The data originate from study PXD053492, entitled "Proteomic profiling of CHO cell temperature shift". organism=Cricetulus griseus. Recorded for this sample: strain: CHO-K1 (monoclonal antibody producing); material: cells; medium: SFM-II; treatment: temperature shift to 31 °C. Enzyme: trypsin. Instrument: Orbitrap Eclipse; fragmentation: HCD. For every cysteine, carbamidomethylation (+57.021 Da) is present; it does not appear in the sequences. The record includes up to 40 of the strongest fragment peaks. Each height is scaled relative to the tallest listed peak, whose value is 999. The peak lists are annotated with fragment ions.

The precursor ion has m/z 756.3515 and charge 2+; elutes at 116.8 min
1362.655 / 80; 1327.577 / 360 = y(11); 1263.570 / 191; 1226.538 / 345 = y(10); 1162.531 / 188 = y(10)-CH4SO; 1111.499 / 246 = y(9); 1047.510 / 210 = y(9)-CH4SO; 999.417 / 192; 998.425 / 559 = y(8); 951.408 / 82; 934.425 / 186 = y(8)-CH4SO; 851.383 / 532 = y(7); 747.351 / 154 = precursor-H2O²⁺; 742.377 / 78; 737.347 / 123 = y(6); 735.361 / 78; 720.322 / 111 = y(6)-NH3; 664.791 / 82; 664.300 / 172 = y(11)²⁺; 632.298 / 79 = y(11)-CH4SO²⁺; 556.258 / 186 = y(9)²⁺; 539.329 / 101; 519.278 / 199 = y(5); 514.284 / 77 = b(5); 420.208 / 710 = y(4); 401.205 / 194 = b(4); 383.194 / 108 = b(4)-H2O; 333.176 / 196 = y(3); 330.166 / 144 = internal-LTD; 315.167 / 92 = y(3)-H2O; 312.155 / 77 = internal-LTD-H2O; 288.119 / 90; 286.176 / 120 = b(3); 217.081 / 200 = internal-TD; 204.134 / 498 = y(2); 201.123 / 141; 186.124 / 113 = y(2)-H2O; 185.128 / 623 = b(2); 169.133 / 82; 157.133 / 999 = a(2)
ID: ALTDLM[Oxidation]NW[Dioxidation]VSEGK
Confidence in the match: 0.90
Modified residues: oxidation on M6 and dioxidation on W8
Formula: C64H102N16O24S
Calculated mass: 1510.6974 Da
Mass error: -5.9 ppm
Explained intensity: 87%
Cleavages seen: 10 of 12
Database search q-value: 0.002
Neutral mass: 1510.688 Da
Order not fixed by the main ion series: A1-L2, G12-K13